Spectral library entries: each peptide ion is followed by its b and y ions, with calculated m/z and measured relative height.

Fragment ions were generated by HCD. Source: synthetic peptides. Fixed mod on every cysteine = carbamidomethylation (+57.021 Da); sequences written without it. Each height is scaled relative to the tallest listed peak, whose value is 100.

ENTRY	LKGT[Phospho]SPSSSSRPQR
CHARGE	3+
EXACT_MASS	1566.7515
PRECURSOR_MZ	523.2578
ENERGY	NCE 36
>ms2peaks
[175.119, 21] y1+; [242.186, 19] b2+; [299.208, 6] b3+; [365.701, 4] y6++; [400.230, 28] y3+
[409.217, 5] y7++; [452.733, 7] y8++; [480.222, 6] b4+; [501.260, 97] y9++; [544.776, 100] y10++
[584.772, 7] b11++; [1001.512, 6] y9+
END

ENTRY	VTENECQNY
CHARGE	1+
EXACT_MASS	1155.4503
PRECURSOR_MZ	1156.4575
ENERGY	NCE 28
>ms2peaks
[182.081, 8] y1+; [201.123, 10] b2+; [296.124, 11] y2+; [330.166, 5] b3+; [424.183, 30] y3+
[444.209, 28] b4+; [573.251, 94] b5+; [584.213, 100] y4+; [713.256, 10] y5+; [733.282, 49] b6+
[827.299, 19] y6+; [861.341, 47] b7+; [956.341, 9] y7+; [975.384, 39] b8+; [1057.389, 4] y8+
END

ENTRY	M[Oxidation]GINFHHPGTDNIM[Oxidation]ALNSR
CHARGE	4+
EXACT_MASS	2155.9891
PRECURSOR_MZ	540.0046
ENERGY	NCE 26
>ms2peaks
[175.119, 1] y1+; [262.151, 3] y2+; [318.148, 3] b3+; [354.179, 11] y6++; [376.194, 20] y3+
[410.721, 7] y7++; [446.528, 5] b12+++; [489.278, 23] y4+; [533.234, 6] b14+++; [560.315, 59] y5+
[612.267, 6] b11++; [669.288, 100] b12++; [707.350, 29] y6+; [725.830, 51] b13++; [799.348, 7] b14++
[834.867, 7] b15++; [853.377, 4] b7+
END

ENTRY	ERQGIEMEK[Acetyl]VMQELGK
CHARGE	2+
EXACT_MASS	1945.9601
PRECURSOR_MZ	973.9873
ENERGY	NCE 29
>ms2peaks
[147.113, 33] y1+; [204.134, 100] y2+; [286.151, 11] b2+; [317.218, 84] y3+; [414.210, 3] b3+
[446.261, 34] y4+; [572.277, 31] b9++; [574.320, 31] y5+; [584.315, 23] b5+; [621.811, 27] b10++
[687.331, 7] b11++; [705.360, 49] y6+; [713.358, 30] b6+; [751.361, 13] b12++; [804.428, 15] y7+
[815.882, 34] b13++; [844.398, 15] b7+; [900.935, 4] b15++; [909.466, 19] y15++; [1143.546, 42] b9+
[1234.617, 9] y10+; [1242.615, 73] b10+; [1373.655, 43] b11+; [1501.714, 23] b12+; [1630.756, 31] b13+
[1743.840, 13] b14+; [1800.862, 8] b15+
END

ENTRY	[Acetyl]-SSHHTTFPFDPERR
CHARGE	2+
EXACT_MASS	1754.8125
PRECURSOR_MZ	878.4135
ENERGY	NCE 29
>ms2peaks
[175.119, 33] y1+; [331.220, 13] y2+; [354.141, 12] b3+; [491.200, 14] b4+; [557.315, 100] y4+
[592.247, 10] b5+; [672.342, 1] y5+; [693.295, 8] b6+; [701.847, 5] y11++; [770.376, 4] y12++
[813.892, 2] y13++; [840.363, 13] b7+; [916.464, 6] y7+; [1063.532, 2] y8+; [1084.485, 2] b9+
[1164.580, 2] y9+; [1199.512, 42] b10+; [1265.627, 3] y10+; [1425.607, 3] b12+; [1581.708, 4] b13+
END

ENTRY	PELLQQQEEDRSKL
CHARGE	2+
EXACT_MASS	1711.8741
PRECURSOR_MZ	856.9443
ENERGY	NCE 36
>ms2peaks
[227.103, 42] b2+; [260.197, 15] y2+; [340.187, 23] b3+; [503.330, 66] y4+; [618.357, 30] y5+
[630.813, 18] y10++; [687.355, 25] y11++; [743.897, 23] y12++; [747.400, 30] y6+; [791.397, 69] b13++
[876.442, 59] y7+; [1004.501, 73] y8+; [1132.559, 100] y9+; [1260.618, 89] y10+
END

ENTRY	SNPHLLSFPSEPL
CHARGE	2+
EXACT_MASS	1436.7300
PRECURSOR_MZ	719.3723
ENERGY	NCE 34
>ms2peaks
[132.102, 4] y1+; [202.082, 2] b2+; [229.155, 100] y2+; [436.194, 13] b4+; [542.282, 3] y5+
[549.278, 18] b5+; [662.362, 11] b6+; [749.394, 6] b7+; [896.462, 6] b8+; [1209.590, 3] b11+
END

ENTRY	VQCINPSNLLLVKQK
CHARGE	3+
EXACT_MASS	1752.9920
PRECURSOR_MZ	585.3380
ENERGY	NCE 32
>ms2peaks
[147.113, 14] y1+; [228.134, 100] b2+; [275.171, 23] y2+; [308.213, 2] y5++; [364.755, 7] y6++
[388.165, 77] b3+; [403.266, 50] y3+; [421.297, 2] y7++; [478.319, 3] y8++; [501.249, 6] b4+
[502.335, 44] y4+; [521.835, 6] y9++; [570.361, 96] y10++; [615.292, 26] b5+; [615.419, 70] y5+
[627.382, 62] y11++; [683.924, 20] y12++; [728.503, 54] y6+; [763.940, 74] y13++; [799.377, 8] b7+
[827.969, 7] y14++; [841.587, 22] y7+; [913.420, 12] b8+; [955.630, 31] y8+; [1026.504, 8] b9+
[1042.662, 11] y9+; [1139.715, 76] y10+; [1253.758, 31] y11+
END

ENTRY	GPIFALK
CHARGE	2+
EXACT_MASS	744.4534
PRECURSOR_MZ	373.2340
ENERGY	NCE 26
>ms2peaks
[147.113, 30] y1+; [155.081, 89] b2+; [260.197, 31] y2+; [268.166, 9] b3+; [296.197, 2] y5++
[331.234, 29] y3+; [344.723, 51] y6++; [478.302, 100] y4+; [486.271, 3] b5+; [591.386, 91] y5+
[688.439, 3] y6+
END

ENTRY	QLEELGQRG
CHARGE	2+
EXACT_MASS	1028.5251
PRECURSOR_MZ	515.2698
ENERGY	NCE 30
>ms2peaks
[232.140, 7] y2+; [242.150, 25] b2+; [360.199, 8] y3+; [371.193, 5] b3+; [394.698, 2] y7++
[417.220, 100] y4+; [500.235, 3] b4+; [530.305, 56] y5+; [659.347, 44] y6+; [788.390, 83] y7+
[901.474, 10] y8+
END